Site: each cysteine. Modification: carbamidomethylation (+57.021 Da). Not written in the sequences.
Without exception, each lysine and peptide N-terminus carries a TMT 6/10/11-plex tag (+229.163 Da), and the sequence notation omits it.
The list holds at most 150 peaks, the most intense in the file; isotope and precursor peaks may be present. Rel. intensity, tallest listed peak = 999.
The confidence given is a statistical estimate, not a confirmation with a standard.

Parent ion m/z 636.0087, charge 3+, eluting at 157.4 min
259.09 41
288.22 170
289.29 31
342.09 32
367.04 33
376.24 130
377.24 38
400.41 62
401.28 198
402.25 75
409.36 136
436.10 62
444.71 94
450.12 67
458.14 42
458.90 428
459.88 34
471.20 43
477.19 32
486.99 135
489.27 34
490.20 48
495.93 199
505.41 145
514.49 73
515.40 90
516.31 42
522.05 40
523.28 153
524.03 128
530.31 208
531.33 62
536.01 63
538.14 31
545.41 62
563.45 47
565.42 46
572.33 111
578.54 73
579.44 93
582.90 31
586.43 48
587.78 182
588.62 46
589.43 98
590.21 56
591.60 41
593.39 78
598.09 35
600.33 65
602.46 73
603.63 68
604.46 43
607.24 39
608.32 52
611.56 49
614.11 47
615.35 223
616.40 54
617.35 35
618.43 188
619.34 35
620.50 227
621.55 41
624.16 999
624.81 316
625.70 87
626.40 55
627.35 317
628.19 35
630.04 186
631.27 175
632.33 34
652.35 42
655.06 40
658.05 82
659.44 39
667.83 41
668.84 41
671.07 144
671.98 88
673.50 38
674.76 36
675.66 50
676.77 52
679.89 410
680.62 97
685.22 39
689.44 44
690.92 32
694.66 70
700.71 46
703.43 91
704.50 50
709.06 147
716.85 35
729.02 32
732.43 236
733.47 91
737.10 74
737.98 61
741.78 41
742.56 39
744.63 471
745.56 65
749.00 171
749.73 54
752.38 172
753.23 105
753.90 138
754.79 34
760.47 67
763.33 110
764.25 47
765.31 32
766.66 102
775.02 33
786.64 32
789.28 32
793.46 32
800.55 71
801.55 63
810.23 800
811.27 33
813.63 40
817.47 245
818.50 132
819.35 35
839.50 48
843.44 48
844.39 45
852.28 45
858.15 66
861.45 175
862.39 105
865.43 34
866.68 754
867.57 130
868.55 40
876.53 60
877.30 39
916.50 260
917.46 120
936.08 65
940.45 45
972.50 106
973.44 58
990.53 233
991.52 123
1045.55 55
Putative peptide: M[Oxidation]IVNGGVEETTELLR
ID confidence: very high
Lower-ranked matches: none in contention
Modifications: oxidation on M1 | Chemical formula: C78[13C]4H141N20[15N]O28S | Calculated mass: 1905.0080 Da | Matched intensity: 40% | Bonds covered: 12 of 14 | Protein: Aldehyde dehydrogenase family 3 member A2 (Aldh3a2, P30839) | Position in protein: 161-175 | Species: Rattus norvegicus
Explained peaks:
  810.23 b13^2
  866.68 b14^2
  744.63 b12-H2O^2
  458.90 b7^2
  679.89 b11-H2O^2
  916.50 b7
  817.47 b6
  732.43 y6
  990.53 y8
  530.31 y4
  495.93 y8^2
  401.28 y3
  587.78 b9^2
  861.45 y7
  288.22 y2
  523.28 b8^2
  709.06 y13^2
  818.50 b6 M+1
  991.52 y8 M+1
  917.46 b7 M+1
  862.39 y7 M+1
  589.43 b3
  703.43 b4
  733.47 y6 M+1
  402.25 y3 M+1
  760.47 b5
  531.33 y4 M+1
  1045.55 b8
  704.50 b4 M+1
  490.20 b2

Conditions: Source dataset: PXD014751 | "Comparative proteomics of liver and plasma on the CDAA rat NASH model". The sample was taken from Rattus norvegicus. Recorded for this sample: strain: Han Wistar (RjHan:WI); time: 12 weeks on diet; diet: CDAA and CSAA animals mixed in one TMT plex. The protease here was trypsin. Acquired on Orbitrap Fusion Lumos with CID. MS2 resolution: low (0.5 m/z tolerance).